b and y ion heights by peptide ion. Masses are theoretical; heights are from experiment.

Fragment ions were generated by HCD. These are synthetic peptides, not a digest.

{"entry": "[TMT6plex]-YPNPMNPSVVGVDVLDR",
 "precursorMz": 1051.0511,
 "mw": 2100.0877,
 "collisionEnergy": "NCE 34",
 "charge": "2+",
 "mz": [175.119,290.146,393.234,403.230,490.286,502.298,578.322,604.329,617.325,701.382,716.394,749.390,773.415,832.422,854.938,872.484,946.465,971.552,1043.518,1058.584,1130.550,1155.637,1229.619,1269.680,1328.687,1400.720,1484.777,1497.773,1599.804,1611.816,1708.869],
 "relInt": [370,20,1000,40,50,430,10,310,50,20,20,80,100,80,120,120,280,40,20,40,30,410,50,130,40,40,10,180,40,20,260],
 "ion": ["y_1","y_2","b_1","y_3","b_2","y_4","y_11++","b_3","y_5","b_4","y_6","y_14++","y_7","b_5","y_16++","y_8","b_6","y_9","b_7","y_10","b_8","y_11","b_9","y_12","b_10","y_13","b_12","y_14","b_13","y_15","y_16"]}

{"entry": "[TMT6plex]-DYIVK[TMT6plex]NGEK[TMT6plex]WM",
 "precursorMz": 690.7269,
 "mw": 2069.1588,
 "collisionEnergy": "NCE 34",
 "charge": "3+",
 "mz": [150.058,345.197,508.260,539.339,596.361,621.345,675.884,689.393,693.396,720.413,725.418,781.960,863.492,879.460,993.503,1350.760],
 "relInt": [130,1000,350,190,210,390,210,220,200,240,200,140,330,170,150,50],
 "ion": ["y_1","b_1","b_2","b_5++","b_6++","b_3","y_7++","b_8++","y_3","b_4","y_8++","y_9++","y_10++","y_5","y_6","y_7"]}

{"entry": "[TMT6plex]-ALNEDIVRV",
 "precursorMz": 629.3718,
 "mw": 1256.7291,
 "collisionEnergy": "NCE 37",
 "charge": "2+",
 "mz": [274.187,301.207,373.256,414.291,486.340,528.334,570.832,601.367,657.377,730.409,772.404,844.452,885.488,957.536,984.556],
 "relInt": [146,458,83,229,833,167,271,146,167,42,1000,83,250,104,104],
 "ion": ["y_2","b_1","y_3","b_2","y_4","b_3","b_8++","y_5","b_4","y_6","b_5","y_7","b_6","y_8","b_7"]}

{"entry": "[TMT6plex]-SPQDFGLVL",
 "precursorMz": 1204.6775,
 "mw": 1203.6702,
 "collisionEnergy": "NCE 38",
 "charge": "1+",
 "mz": [231.170,317.202,414.255,542.314,657.341,804.409,861.430,974.514,1073.583],
 "relInt": [20,950,30,160,1000,160,370,150,30],
 "ion": ["y_2","b_1","b_2","b_3","b_4","b_5","b_6","b_7","b_8"]}

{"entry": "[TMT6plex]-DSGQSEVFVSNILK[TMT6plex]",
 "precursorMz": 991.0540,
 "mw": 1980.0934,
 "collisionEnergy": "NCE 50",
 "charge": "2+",
 "mz": [345.197,376.276,432.229,489.251,489.360,602.444,617.309,704.341,803.519,833.384,932.452,1079.521,1178.589],
 "relInt": [1000,460,350,350,170,30,490,380,20,690,180,60,10],
 "ion": ["b_1","y_1","b_2","b_3","y_2","y_3","b_4","b_5","y_5","b_6","b_7","b_8","b_9"]}

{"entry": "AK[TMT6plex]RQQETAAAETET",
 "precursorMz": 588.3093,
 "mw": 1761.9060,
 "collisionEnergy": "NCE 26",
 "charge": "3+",
 "mz": [120.066,249.108,350.156,571.828,607.346,642.865,707.386,757.910,822.431],
 "relInt": [120,70,50,110,370,460,1000,670,430],
 "ion": ["y_1","y_2","y_3","b_8++","b_9++","b_10++","b_11++","b_12++","b_13++"]}